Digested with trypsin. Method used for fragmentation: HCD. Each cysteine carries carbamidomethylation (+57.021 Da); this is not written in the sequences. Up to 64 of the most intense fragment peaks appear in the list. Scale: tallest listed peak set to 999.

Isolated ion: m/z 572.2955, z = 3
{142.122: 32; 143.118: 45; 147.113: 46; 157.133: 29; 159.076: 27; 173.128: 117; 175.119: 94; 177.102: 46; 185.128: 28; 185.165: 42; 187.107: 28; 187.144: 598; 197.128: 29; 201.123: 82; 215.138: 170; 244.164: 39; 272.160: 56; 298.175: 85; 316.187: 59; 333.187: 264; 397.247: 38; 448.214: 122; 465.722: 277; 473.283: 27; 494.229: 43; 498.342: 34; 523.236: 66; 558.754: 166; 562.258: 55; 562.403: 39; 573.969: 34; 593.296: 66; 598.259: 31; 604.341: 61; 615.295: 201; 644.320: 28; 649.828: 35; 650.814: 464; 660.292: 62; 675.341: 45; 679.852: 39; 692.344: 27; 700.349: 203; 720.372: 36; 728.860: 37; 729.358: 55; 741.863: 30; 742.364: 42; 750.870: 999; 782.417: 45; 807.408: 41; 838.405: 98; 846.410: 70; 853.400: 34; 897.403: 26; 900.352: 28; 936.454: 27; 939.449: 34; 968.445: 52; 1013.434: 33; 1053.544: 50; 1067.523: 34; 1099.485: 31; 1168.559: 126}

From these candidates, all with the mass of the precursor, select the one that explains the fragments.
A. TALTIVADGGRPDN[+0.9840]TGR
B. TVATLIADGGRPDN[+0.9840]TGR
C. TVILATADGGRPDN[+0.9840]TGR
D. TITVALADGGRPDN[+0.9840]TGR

D, i.e. TITVALADGGRPDN[+0.9840]TGR.

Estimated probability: 99%
Fragment annotation:
175.119: y1
333.187: y3
448.214: y4
660.292: y6
465.722: y9++
523.236: y10++
558.754: y11++
615.295: y12++
650.814: y13++
700.349: y14++
750.870: y15++
807.408: y16++
215.138: b2
316.187: b3
742.364: b15++
741.863: y15-H2O++
197.128: b2-H2O
298.175: b3-H2O
397.247: b4-H2O
187.144: a2
157.133: int(AL-CO)
159.076: int(TG)
173.128: int(TV-CO)
185.128: int(AL)
201.123: int(TV)
272.160: int(TVA)